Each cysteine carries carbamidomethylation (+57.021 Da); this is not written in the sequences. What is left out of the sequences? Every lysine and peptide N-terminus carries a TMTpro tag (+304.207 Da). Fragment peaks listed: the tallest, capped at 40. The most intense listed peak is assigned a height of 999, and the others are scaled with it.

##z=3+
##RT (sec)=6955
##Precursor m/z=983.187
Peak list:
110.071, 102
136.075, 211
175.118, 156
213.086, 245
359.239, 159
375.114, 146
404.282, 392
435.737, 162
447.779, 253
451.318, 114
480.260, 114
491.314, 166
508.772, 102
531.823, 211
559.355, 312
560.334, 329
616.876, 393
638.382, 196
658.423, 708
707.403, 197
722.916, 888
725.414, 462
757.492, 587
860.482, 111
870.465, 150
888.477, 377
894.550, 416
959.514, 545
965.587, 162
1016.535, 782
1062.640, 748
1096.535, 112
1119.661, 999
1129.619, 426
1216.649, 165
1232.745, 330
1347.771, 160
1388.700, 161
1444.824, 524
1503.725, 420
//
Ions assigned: imm H = 110.071, imm Y = 136.075, y1 = 175.118, int(DP) = 213.086, y3 = 359.239, int(SGDD) = 375.114, b1 = 404.282, y8^2 = 447.779, b2 = 491.314, y10^2 = 531.823, y5 = 559.355, y11^2 = 560.334, y12^2 = 616.876, b3 = 638.382, y6 = 658.423, b4-H2O = 707.403, y14^2 = 722.916, b4 = 725.414, y7 = 757.492, a5 = 860.482, b5-H2O = 870.465, b5 = 888.477, y8 = 894.550, b6 = 959.514, y9 = 965.587, b7 = 1016.535, y10 = 1062.640, y11 = 1119.661, b8 = 1129.619, b9 = 1216.649, y12 = 1232.745, y13 = 1347.771, b11 = 1388.700, y14 = 1444.824, b12 = 1503.725
What it could be: {"VSFSYAGLSGDDPDLGPAHVVTVIAR": "high, 99%"}
PTMs: only the fixed ones; Matched intensity: 95%; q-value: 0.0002; Protein: Transmembrane protein 43 (TMEM43, Q9BTV4); Location: 241-266; Protein's organism: Homo sapiens

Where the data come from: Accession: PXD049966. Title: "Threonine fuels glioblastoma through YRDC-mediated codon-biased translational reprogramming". The sample originates from Homo sapiens. Conditions of this sample: strain: GSC456; material: glioblastoma stem cells; health: glioblastoma; fraction: 04. Protease used: trypsin. Measured on Orbitrap Fusion Lumos (HCD).